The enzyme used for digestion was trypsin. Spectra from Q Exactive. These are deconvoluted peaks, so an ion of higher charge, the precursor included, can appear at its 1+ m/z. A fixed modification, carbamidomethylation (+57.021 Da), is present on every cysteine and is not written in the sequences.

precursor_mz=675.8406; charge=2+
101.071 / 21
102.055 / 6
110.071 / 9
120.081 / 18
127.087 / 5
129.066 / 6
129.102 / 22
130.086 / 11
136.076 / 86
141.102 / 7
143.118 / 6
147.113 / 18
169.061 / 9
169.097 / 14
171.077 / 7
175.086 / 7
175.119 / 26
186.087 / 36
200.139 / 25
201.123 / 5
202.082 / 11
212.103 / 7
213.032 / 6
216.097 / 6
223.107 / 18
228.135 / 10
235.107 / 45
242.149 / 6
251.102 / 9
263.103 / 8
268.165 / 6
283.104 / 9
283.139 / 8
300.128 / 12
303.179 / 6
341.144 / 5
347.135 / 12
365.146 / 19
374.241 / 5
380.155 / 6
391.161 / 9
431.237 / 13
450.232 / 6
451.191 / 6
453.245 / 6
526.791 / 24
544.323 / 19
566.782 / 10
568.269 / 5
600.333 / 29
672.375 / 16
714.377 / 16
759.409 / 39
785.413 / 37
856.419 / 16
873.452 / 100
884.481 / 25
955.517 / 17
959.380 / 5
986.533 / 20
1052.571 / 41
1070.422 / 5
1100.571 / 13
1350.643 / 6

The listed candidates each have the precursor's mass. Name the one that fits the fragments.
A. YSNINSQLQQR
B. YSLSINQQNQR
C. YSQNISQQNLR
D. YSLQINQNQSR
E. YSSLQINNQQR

Candidate A. Ion types: b and y; matched: 11 for A, 4 for B, 3 for C, 3 for D and 5 for E.

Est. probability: 0.99
Labelled peaks: {"101.071": "imm. Q", "136.076": "imm. Y", "175.119": "y1", "223.107": "a2", "251.102": "b2", "303.179": "y2", "347.135": "b3-H2O", "365.146": "b3", "431.237": "y3", "544.323": "y4", "672.375": "y5", "759.409": "y6", "856.419": "y7-NH3", "873.452": "y7", "986.533": "y8", "1100.571": "y9"}